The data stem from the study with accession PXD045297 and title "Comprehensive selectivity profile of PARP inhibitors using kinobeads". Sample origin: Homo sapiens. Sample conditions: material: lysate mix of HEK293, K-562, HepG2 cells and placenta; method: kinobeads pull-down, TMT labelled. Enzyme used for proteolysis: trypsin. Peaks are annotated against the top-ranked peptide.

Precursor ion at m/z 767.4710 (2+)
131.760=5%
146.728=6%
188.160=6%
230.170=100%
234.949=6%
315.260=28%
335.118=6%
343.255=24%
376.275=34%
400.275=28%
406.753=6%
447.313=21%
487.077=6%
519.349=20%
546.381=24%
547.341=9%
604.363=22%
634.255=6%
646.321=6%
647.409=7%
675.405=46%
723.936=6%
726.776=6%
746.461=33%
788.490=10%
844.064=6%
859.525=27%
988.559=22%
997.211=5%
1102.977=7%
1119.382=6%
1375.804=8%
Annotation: cleaved tag = 230.170; a1 = 315.260; b1 = 343.255; y1 = 376.275; b2 = 400.275; y2 = 447.313; a3 = 519.349; y3 = 546.381; b3 = 547.341; b4 = 604.363; a5 = 647.409; b5 = 675.405; y5 = 746.461; b6 = 788.490; b7 = 859.525; b8 = 988.559
Peptide: [TMT6plex]-LGFGALAEVAK[TMT6plex]
Confidence in the match: 99%
Chemical formula: C66[13C]8H122N14[15N]2O18
Bond coverage: 10 of 10
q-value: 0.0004
From protein: Atypical kinase COQ8A, mitochondrial (COQ8A, Q8NI60)
Protein positions: 224-234
Observed mass: 1532.927 Da
Termini: one end was not made by the enzyme